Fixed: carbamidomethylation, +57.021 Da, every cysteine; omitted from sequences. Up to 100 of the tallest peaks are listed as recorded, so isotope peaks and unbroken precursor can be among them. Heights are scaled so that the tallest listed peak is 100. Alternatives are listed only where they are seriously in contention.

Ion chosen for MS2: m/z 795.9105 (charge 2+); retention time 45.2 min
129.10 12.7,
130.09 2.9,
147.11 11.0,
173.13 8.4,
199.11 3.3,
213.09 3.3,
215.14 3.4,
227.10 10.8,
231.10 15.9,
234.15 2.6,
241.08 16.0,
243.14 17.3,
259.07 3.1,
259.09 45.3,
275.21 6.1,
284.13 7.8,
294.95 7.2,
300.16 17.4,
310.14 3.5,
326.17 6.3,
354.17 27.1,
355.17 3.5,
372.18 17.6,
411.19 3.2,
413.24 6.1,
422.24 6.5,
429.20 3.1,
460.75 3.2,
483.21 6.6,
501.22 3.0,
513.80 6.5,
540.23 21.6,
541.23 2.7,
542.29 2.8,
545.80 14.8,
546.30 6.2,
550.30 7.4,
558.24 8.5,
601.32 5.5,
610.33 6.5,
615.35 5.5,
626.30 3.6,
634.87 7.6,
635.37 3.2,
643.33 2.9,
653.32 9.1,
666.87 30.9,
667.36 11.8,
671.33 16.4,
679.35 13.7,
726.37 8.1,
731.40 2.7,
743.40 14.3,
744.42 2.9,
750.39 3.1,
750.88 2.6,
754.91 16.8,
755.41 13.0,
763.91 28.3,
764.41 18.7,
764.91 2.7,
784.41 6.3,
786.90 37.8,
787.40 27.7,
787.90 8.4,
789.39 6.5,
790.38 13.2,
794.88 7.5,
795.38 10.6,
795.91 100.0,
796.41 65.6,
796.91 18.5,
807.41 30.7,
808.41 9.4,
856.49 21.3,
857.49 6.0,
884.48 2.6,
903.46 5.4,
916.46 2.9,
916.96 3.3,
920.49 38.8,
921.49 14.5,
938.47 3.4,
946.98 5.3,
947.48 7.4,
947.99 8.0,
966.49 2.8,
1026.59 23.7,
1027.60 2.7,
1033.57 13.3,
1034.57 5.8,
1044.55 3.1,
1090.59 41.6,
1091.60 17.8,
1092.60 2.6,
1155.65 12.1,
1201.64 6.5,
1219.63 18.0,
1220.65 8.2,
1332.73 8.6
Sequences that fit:
  EELEGLIQEQM(ox)KK	0.99
Modified residues: oxidation on M11
Explained intensity: 84%
Bond coverage: 11 of 12
Protein's organism: Homo sapiens
Order taken from the database: none
Marked peaks:
| m/z | ion |
|---|---|
| 795.91 | parent(2+) |
| 796.41 | parent(2+) isotope |
| 259.09 | b2 |
| 1090.59 | y9 |
| 920.49 | y7 |
| 786.90 | parent-H2O(2+) |
| 666.87 | y11(2+) |
| 807.41 | y6 |
| 763.91 | parent-CH4SO(2+) |
| 787.40 | parent-H2O(2+) isotope |
| 354.17 | b3-H2O |
| 1026.59 | y9-CH4SO |
| 540.23 | b5-H2O |
| 856.49 | y7-CH4SO |
| 764.41 | parent-CH4SO(2+) isotope |
| 796.91 | parent(2+) 2nd isotope |
| 1219.63 | y10 |
| 1091.60 | y9 isotope |
| 372.18 | b3 |
| 300.16 | int LEG |
| 243.14 | int EL |
| 671.33 | b6 |
| 241.08 | b2-H2O |
| 231.10 | a2 |
| 545.80 | y9(2+) |
| 921.49 | y7 isotope |
| 743.40 | y6-CH4SO |
| 679.35 | y5 |
| 1033.57 | y8 |
| 790.38 | y6-NH3 |
| 129.10 | y1-H2O |
| 147.11 | y1 |
| 808.41 | y6 isotope |
| 653.32 | b6-H2O |
| 1332.73 | y11 |
| 558.24 | b5 |
| 787.90 | parent-H2O(2+) 2nd isotope |
| 1220.65 | y10 isotope |
| 634.87 | y11-CH4SO(2+) |
| 550.30 | y4 |
| 483.21 | b4-H2O |
| 1201.64 | y10-H2O |
| 610.33 | y10(2+) |
| 789.39 | y6-H2O |
| 422.24 | y3 |
| 513.80 | y9-CH4SO(2+) |
| 784.41 | b7 |
| 546.30 | y9(2+) isotope |
| 275.21 | y2 |
| 413.24 | int LEGL |
| 857.49 | y7-CH4SO isotope |
| 1034.57 | y8 isotope |
| 615.35 | y5-CH4SO |
| 601.32 | y10-H2O(2+) |
| 903.46 | y7-NH3 |
| 355.17 | b3-H2O isotope |
| 215.14 | int EL-CO |
| 460.75 | y7(2+) |
| 635.37 | y11-CH4SO(2+) isotope |
| 429.20 | int ELEG |
| 501.22 | b4 |
| 130.09 | y1-NH3 |
| 541.23 | b5-H2O isotope |
| 1027.60 | y9-CH4SO isotope |
| 764.91 | parent-CH4SO(2+) 2nd isotope |
| 1092.60 | y9 2nd isotope |

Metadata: The biological material was derived from Homo sapiens. Protease: trypsin. MS/MS fragmentation: HCD.